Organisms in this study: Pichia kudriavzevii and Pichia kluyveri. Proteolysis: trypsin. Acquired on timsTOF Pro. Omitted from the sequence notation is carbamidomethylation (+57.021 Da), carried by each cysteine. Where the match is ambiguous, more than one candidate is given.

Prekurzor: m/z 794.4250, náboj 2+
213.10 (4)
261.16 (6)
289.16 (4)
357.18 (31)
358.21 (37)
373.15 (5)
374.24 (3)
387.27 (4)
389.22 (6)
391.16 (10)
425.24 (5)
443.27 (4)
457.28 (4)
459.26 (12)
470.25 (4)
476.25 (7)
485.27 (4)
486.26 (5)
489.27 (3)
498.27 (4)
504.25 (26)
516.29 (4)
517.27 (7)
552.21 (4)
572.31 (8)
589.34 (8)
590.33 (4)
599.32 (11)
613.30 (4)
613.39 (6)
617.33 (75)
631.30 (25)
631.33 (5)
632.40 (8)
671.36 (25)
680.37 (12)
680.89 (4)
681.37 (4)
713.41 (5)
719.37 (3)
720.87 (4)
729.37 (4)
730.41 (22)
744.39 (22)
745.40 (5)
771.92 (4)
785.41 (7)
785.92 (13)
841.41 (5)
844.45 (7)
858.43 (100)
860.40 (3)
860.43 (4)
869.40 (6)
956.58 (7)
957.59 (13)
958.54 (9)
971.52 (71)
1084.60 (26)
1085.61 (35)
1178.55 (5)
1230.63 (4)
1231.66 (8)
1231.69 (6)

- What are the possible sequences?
  IDQFLINLDGTPNK (secure)

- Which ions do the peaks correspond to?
  y2 (261.16), y3 (358.21), y4 (459.26), y5 (516.29), y6 (631.30), y7 (744.39), y8 (858.43), y9 (971.52), y9(2+) (486.26), y10 (1084.60), y11 (1231.66), y12(2+) (680.37), b3 (357.18), b4 (504.25), b5 (617.33), b6 (730.41), b7 (844.45), b11 (1230.63), y5-H2O (498.27), y6-H2O (613.30), y8-NH3 (841.41), y12-H2O(2+) (671.36), y13-NH3(2+) (729.37), b5-H2O (599.32), a4 (476.25), a5 (589.34), precursor-H2O(2+) (785.41), precursor-NH3(2+) (785.92), int FLI (374.24), int QFL (389.22), int DQF (391.16)

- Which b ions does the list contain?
  b3, b4, b5, b6, b7 and b11.

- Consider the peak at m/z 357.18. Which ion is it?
  At m/z 357.18 the ion is b3, which denotes the first 3 residues (IDQ), charge 1+.

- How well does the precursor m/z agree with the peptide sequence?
  By calculation the m/z is 794.4225, which means an error of +3.2 ppm.

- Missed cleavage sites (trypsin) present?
  None were missed.